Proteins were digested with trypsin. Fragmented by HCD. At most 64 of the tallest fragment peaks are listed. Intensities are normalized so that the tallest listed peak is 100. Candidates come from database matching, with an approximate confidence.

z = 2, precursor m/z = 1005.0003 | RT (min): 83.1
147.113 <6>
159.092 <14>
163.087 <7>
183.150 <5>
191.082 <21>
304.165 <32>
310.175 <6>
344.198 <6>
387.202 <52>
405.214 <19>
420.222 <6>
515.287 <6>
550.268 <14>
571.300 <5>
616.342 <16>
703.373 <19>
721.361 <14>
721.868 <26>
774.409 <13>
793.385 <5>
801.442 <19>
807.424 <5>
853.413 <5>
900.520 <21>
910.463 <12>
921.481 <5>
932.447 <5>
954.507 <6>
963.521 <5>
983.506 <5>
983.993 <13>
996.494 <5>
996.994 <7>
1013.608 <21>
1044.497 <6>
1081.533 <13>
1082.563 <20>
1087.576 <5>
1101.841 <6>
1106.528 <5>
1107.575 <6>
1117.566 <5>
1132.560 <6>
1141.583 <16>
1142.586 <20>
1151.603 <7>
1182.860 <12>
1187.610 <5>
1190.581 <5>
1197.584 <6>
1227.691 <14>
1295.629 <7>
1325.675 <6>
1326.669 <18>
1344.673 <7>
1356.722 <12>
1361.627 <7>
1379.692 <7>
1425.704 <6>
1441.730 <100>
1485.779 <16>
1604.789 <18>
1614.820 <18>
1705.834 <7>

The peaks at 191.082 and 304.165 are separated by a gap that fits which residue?
The match is leucine or isoleucine (L/I): gap 113.083, residue mass 113.084.

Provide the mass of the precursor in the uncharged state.
The expression (m/z − 1.00728) × 2 evaluates to 2007.986 Da.

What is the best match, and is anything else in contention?
- [Carbamyl]-FITYPFDQNRFVQYK (confident)

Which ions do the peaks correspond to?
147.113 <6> y1+
159.092 <14> none
163.087 <7> a1+
183.150 <5> none
191.082 <21> b1+
304.165 <32> b2+
310.175 <6> y2+
344.198 <6> none
387.202 <52> b3-H2O+
405.214 <19> b3+
420.222 <6> y3-H2O+
515.287 <6> none
550.268 <14> b4-H2O+
571.300 <5> none
616.342 <16> none
703.373 <19> none
721.361 <14> y11++
721.868 <26> none
774.409 <13> none
793.385 <5> none
801.442 <19> none
807.424 <5> none
853.413 <5> y13++
900.520 <21> none
910.463 <12> none
921.481 <5> none
932.447 <5> none
954.507 <6> y7+
963.521 <5> none
983.506 <5> none
983.993 <13> none
996.494 <5> p-NH3++
996.994 <7> p-NH3++ M+1
1013.608 <21> none
1044.497 <6> none
1081.533 <13> none
1082.563 <20> y8+
1087.576 <5> none
1101.841 <6> none
1106.528 <5> none
1107.575 <6> none
1117.566 <5> none
1132.560 <6> none
1141.583 <16> none
1142.586 <20> none
1151.603 <7> none
1182.860 <12> none
1187.610 <5> none
1190.581 <5> none
1197.584 <6> y9+
1227.691 <14> none
1295.629 <7> none
1325.675 <6> none
1326.669 <18> y10-H2O+
1344.673 <7> y10+
1356.722 <12> none
1361.627 <7> none
1379.692 <7> none
1425.704 <6> none
1441.730 <100> y11+
1485.779 <16> none
1604.789 <18> y12+
1614.820 <18> none
1705.834 <7> y13+

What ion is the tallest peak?
m/z 1441.730 is due to y11+, that is, the last 11 residues (PFDQNRFVQYK), charge 1+.

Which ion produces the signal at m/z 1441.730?
m/z: 1441.730 | Ion: y11+ | Description: the last 11 residues (PFDQNRFVQYK), charge 1+

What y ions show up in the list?
y1, y2, y7, y8, y9, y10, y11, y12 and y13.

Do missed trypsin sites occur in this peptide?
1, on the C-terminal side of R10.